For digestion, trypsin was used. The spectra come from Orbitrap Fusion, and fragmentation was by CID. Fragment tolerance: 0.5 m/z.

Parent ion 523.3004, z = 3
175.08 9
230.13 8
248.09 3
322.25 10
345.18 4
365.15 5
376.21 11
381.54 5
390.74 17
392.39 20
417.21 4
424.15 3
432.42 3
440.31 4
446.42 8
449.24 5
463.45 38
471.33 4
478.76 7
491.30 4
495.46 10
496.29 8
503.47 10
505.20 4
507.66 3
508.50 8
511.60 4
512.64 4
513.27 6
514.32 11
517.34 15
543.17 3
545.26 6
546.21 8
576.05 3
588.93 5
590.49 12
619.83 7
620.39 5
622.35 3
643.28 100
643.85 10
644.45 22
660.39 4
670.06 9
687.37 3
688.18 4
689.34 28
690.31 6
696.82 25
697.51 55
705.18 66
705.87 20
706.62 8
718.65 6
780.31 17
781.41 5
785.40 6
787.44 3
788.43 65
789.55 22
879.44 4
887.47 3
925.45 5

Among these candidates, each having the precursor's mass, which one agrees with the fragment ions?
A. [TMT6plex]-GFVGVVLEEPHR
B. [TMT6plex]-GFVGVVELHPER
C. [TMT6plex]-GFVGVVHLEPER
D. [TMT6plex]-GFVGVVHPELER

[TMT6plex]-GFVGVVHPELER, listed as D.

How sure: 99%
Peak identities: 175.08 = y1 +R, 417.21 = y3 +LE, 546.21 = y4 +E, 643.28 = y5 +P, 322.25 = y5^2, 780.31 = y6 +H, 390.74 = y6^2, 879.44 = y7 +V, 440.31 = y7^2, 689.34 = b5, 788.43 = b6 +V, 925.45 = b7 +H, 463.45 = b7^2, 697.51 = b11^2, 505.20 = a3, 517.34 = precursor-18^3, 690.31 = b5 isotope, 781.41 = y6 isotope, 789.55 = b6 isotope